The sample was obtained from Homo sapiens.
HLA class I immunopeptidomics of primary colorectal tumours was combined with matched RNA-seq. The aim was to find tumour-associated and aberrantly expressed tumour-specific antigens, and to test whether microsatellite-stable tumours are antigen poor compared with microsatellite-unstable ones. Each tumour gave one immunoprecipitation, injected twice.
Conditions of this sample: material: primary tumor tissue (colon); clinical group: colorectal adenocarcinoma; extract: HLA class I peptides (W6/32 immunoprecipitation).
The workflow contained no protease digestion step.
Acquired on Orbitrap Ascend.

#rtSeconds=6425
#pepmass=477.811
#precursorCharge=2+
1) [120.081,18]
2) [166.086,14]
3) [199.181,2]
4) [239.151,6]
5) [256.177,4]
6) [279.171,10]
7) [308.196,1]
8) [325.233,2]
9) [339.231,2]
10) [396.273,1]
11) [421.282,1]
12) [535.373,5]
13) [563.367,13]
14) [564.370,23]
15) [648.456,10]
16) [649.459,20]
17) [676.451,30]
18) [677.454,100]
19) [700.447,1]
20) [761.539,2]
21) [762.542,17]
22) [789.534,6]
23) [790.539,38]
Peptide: VRPPLIIF (0.99)
Modified residues: none; Monoisotopic mass: 953.6062 Da; Share of listed intensity explained: 37%; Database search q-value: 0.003; Protein: Autotaxin (ENPP2, Q13822); Neutral mass: 953.607 Da; Order not shown by the fragments: V1-R2, P3-L5
Peak assignments: 166.086 y1, 279.171 y2, 256.177 b2, 563.367 b5, 676.451 b6, 789.534 b7, 239.151 b2-NH3, 325.233 a3, 535.373 a5, 648.456 a6, 761.539 a7, 308.196 int. PPL, 421.282 int. PPLI, 120.081 imm(F)